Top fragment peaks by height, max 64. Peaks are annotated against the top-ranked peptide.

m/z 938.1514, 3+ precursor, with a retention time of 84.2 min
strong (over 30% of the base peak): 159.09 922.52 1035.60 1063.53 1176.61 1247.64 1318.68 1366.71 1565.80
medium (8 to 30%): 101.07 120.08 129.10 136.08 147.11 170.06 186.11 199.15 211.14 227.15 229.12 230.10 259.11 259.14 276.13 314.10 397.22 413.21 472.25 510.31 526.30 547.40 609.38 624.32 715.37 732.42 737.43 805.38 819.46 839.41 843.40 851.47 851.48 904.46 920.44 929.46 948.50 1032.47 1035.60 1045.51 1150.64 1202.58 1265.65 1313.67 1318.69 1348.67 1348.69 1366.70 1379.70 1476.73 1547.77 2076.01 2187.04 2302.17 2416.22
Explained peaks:
y1	147.11
y6	732.42
y7	819.46
y8	948.50
y9	1063.53
y10	1176.61
y11	1247.64
y11^2	624.32
y12	1318.68
y14	1547.77
y19	2076.01
y22	2416.22
y24^2	1313.67
b3	397.22
b4	510.31
b5	609.38
b6	737.43
b7	851.47
b8	922.52
b9	1035.60
b10	1150.64
b11	1265.65
b12	1366.70
b14	1565.80
y1-H2O	129.10
y9-H2O	1045.51
y13-NH3^2	715.37
y20-NH3	2187.04
b12-H2O	1348.69
b13-H2O	1476.73
internal ID	229.12
internal VQNA	413.21
immonium Q	101.07
immonium W	159.09
Likeliest peptide: WPIIVQNAIDDTQAAIDESTNELKK
Chance of being right: 99%
Mods: none
Chemical formula: C123H198N32O43
Monoisotopic mass: 2811.4291 Da
Error: +1.2 ppm
Backbone bonds with an ion: 19 of 24
Residues whose order the peaks leave open: P2-I3, T20-K24

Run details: enzyme=trypsin.